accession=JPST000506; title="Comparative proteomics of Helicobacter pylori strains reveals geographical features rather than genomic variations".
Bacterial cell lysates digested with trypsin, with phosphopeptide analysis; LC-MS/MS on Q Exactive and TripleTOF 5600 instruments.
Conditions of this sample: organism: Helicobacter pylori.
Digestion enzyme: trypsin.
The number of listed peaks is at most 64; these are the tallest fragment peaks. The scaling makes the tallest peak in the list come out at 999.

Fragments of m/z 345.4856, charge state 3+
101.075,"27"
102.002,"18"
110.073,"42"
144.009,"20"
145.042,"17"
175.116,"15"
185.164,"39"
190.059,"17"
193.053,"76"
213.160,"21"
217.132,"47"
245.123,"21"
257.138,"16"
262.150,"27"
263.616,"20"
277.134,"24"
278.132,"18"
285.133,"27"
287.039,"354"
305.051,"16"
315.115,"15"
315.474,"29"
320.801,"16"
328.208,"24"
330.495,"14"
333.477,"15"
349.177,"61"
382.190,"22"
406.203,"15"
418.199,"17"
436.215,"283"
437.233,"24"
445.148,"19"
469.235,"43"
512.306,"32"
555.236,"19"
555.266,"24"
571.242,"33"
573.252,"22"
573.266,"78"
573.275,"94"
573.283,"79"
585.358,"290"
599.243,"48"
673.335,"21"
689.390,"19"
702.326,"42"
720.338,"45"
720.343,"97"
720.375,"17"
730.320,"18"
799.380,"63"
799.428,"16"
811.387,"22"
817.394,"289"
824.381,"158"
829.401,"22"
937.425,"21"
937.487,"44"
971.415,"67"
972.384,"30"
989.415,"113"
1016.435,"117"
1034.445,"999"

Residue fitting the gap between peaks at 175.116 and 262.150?
It works out to 87.034, which fits serine (S) (residue mass 87.032).

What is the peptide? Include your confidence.
#1 [Carbamidomethyl]-C[Carbamidomethyl]PFHSSSR, probability 90%

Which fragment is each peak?
175.116,y(1)
262.150,y(2)
349.177,y(3)
436.215,y(4)
573.275,y(5)
720.343,y(6)
817.394,y(7)
315.115,b(2)
599.243,b(4)
245.123,y(2)-NH3
418.199,y(4)-H2O
555.266,y(5)-H2O
278.132,y(5)-H2O++
702.326,y(6)-H2O
799.380,y(7)-H2O
571.242,a(4)
1034.445,prec
382.190,internal-PFH
110.073,H immonium

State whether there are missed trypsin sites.
Missed cleavages: none.

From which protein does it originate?
Catalase (katA, P77872, Helicobacter pylori), residues 361 to 368.